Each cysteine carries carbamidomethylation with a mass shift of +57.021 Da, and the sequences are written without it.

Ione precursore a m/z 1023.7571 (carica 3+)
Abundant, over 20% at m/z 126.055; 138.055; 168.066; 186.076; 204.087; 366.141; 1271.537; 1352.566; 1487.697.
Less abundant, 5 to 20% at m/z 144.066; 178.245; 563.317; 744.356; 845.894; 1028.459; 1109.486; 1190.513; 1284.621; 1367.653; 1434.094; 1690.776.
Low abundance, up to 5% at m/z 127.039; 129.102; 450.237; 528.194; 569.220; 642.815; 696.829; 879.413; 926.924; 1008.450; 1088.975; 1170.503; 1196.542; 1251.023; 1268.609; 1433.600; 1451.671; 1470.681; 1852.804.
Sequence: YKN[+1784.6344]NSDISSTR (confidence 90%)
Modified residues: an N-glycan of composition HexNAc4Hex6 on N3; Molecular formula: C120H197N21O71; Mass error: +1.4 ppm; Matched intensity: 73%; Source protein: Immunoglobulin heavy constant mu (IGHM, P01871); Protein positions: 44-54; Taxon: Homo sapiens
Matched peaks: 450.237 y_4, 563.317 y_5, 879.413 y_8, 138.055 HexNAc fragment oxonium, 144.066 HexNAc fragment oxonium, 168.066 HexNAc-2H2O oxonium, 186.076 HexNAc-H2O oxonium, 204.087 HexNAc oxonium, 366.141 HexHexNAc oxonium, 528.194 Hex2HexNAc oxonium, 642.815 Y0²⁺, 744.356 Y1²⁺, 845.894 Y2²⁺, 926.924 Y3²⁺, 1088.975 Y5²⁺, 1284.621 Y0, 1487.697 Y1, 1690.776 Y2, 1852.804 Y3

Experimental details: Sampled organism(s): Homo sapiens. Conditions of this sample: material: blood plasma, purified IgG; clinical group: prostate carcinoma; extract: HILIC N-glycopeptide enrichment. Peptides were produced with trypsin as the protease. Spectra were recorded on Orbitrap Fusion Lumos using HCD fragmentation.